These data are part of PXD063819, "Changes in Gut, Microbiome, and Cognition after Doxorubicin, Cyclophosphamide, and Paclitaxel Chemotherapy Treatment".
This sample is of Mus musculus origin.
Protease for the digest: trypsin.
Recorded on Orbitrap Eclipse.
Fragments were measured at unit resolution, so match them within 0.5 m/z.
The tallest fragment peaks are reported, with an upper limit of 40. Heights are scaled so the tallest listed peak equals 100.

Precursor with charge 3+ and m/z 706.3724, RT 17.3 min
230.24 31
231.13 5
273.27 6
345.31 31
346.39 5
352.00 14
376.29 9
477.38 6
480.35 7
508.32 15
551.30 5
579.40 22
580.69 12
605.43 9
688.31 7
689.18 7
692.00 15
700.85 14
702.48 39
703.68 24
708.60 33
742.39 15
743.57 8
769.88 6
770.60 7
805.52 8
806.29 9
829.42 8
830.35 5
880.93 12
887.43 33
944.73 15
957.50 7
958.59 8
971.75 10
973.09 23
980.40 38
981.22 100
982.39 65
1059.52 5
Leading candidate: [+229.1629]-DYAYSQTSGGRPGATK[+229.1629], confident
Modified residues: a TMT 6/10/11-plex tag on the N-terminus and a TMT 6/10/11-plex tag on K16; Formula: C86[13C]8H147N23[15N]2O30; Calculated monoisotopic mass: 2116.0955 Da; Precursor error: -0.1 ppm; Intensity explained: 44%; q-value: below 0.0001; Neutral mass: 2116.095 Da; Order taken from the database: S8-R11, G13-A14
What each peak is:
345.31 → b1
352.00 → y5^2+
376.29 → y1
477.38 → y2
480.35 → a2
508.32 → b2
551.30 → a3
579.40 → b3
580.69 → y10^2+
605.43 → y4
688.31 → y12^2+
702.48 → y5
708.60 → b11^2+
742.39 → b4
743.57 → b4 iso1
769.88 → y13^2+
805.52 → y14^2+
829.42 → b5
830.35 → b5 iso1
887.43 → y15^2+
957.50 → b6
1059.52 → y9